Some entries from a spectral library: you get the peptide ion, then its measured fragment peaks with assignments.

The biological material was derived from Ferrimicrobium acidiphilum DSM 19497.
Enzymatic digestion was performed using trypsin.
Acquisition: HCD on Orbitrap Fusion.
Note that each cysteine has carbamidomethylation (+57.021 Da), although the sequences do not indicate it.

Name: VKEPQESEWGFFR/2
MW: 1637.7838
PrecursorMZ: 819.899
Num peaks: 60
175.118 2 y1
185.031 1
211.144 2 b2-NH3
212.775 1
222.723 1
226.117 2 int PQ
228.170 13 b2
236.100 1
240.134 1
256.165 2
257.111 1
258.109 2 int QE
268.128 1
280.945 1
286.139 10
322.186 2 y2
337.151 3
339.201 4 b3-H2O
343.162 2
357.213 27 b3
361.349 1
369.741 1
442.227 4
466.265 2
469.253 1 y3
484.275 2
526.276 6 y4
542.796 8
553.237 2
555.314 4
584.266 2 y9-H2O²⁺
624.758 1
633.286 2 y10-NH3²⁺
641.797 35 y10²⁺
684.391 2
702.413 1
706.318 5 y11²⁺
711.360 1 b6
712.357 7 y5
770.366 13 y12²⁺
810.895 6 precursor-H2O²⁺
841.400 4 y6
927.438 2 b8
928.433 13 y7
987.311 1
987.528 5
988.512 2
1057.476 9 y8
1079.070 2
1079.539 2
1084.582 38
1155.620 6
1185.532 5 y9
1265.556 2 y10-NH3
1266.538 2
1270.639 8
1282.584 100 y10
1383.734 3
1393.599 2
1411.628 29 y11
Conf.: firm